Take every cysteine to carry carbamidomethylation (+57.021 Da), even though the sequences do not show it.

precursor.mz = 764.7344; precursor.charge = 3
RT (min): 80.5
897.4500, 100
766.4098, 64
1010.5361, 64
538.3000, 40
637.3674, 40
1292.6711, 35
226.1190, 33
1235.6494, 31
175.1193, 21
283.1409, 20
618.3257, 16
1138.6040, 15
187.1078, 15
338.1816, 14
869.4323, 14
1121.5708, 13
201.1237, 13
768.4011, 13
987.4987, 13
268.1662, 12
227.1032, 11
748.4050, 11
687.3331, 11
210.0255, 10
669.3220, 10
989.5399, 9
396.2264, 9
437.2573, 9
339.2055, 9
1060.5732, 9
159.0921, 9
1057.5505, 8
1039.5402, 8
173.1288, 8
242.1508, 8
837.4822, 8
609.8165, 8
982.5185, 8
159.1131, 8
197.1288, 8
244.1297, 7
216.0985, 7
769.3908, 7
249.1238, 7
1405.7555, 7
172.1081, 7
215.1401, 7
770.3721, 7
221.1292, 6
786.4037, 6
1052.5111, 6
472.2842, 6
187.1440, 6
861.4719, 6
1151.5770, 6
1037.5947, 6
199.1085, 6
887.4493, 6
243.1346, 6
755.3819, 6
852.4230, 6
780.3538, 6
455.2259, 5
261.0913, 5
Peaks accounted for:
* 175.1193 = y1 +R
* 338.1816 = y2 +Y
* 437.2573 = y3 +V
* 538.3000 = y4 +T
* 637.3674 = y5 +V
* 766.4098 = y6 +E
* 897.4500 = y7 +M
* 1010.5361 = y8 +L
* 1138.6040 = y9 +Q
* 1235.6494 = y10 +P
* 618.3257 = y10++
* 1292.6711 = y11 +G
* 1405.7555 = y12 +L
* 187.1078 = b2 +VS
* 687.3331 = b7
* 786.4037 = b8 +V
* 887.4493 = b9 +T
* 1057.5505 = b11 +LG
* 748.4050 = y6-H2O
* 1121.5708 = y9-NH3
* 609.8165 = y10-NH3++
* 268.1662 = b3-H2O
* 669.3220 = b7-H2O
* 869.4323 = b9-H2O
* 982.5185 = b10-H2O
* 1039.5402 = b11-H2O
* 159.1131 = a2
* 173.1288 = internal VT-CO
* 187.1440 = internal TL-CO
* 197.1288 = internal TL-H2O
* 201.1237 = internal VT
* 215.1401 = internal TL
* 216.0985 = internal NT
* 226.1190 = internal PQ
* 242.1508 = internal QL
* 261.0913 = internal ME
* 283.1409 = internal GPQ
* 339.2055 = internal PQL
* 396.2264 = internal LGPQ
Match: VSVNTAN(deam)VTLGPQLMEVTVYR, 0.60; VSVN(deam)TANVTLGPQLMEVTVYR, 0.40
Protein match: Transmembrane glycoprotein NMB (GPNMB, Q14956); Protein positions: 194-214; Species: Homo sapiens; Neutral mass: 2291.181 Da

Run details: The material is from Homo sapiens. The proteins had been digested by trypsin. Fragmentation by HCD.